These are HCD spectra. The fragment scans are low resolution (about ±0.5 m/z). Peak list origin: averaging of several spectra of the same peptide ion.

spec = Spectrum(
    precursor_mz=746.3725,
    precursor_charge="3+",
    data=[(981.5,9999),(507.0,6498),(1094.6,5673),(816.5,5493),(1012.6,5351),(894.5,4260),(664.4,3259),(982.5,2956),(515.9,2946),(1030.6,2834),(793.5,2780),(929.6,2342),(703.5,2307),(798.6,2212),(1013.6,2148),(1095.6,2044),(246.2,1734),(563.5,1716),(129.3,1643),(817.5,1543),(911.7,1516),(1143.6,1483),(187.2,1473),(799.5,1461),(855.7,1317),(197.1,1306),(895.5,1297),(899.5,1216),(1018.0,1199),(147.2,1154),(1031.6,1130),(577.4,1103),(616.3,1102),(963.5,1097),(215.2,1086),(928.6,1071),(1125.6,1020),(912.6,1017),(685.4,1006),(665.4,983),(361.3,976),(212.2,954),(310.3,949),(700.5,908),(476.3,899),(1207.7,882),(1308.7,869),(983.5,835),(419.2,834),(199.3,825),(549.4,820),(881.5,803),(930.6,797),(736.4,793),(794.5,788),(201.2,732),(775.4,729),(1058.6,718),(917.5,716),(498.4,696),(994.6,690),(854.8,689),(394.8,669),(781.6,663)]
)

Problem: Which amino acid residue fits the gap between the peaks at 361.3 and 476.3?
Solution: The residue matching the gap of 115.0 is aspartate (D), residue mass 115.0.

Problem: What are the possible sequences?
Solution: {"NDKEESIITIISTESTDDVK": "99%"}

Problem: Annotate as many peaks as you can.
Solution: 981.5 = y9, 507.0 = b9-H2O 2+, 1094.6 = y10, 816.5 = b7, 1012.6 = b9-H2O, 894.5 = y8, 664.4 = y6, 982.5 = y9 iso1, 515.9 = b9 2+, 1030.6 = b9, 793.5 = y7, 929.6 = b8, 703.5 = b6, 1095.6 = y10 iso1, 246.2 = y2, 563.5 = b10-H2O 2+, 817.5 = b7 iso1, 1143.6 = b10, 895.5 = y8 iso1, 147.2 = y1, 1031.6 = b9 iso1, 577.4 = y5, 616.3 = b5, 963.5 = y9-H2O, 685.4 = b6-H2O, 665.4 = y6 iso1, 361.3 = y3, 212.2 = b2-H2O, 476.3 = y4, 1207.7 = y11, 1308.7 = y12, 881.5 = b16 2+, 930.6 = b8 iso1, 794.5 = y7 iso1, 775.4 = y7-H2O

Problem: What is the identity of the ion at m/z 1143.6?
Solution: Peak at m/z 1143.6, assigned b10: the first 10 residues (NDKEESIITI), charge 1+.

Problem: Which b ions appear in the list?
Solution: b5, b6, b7, b8, b9, b10 and b16.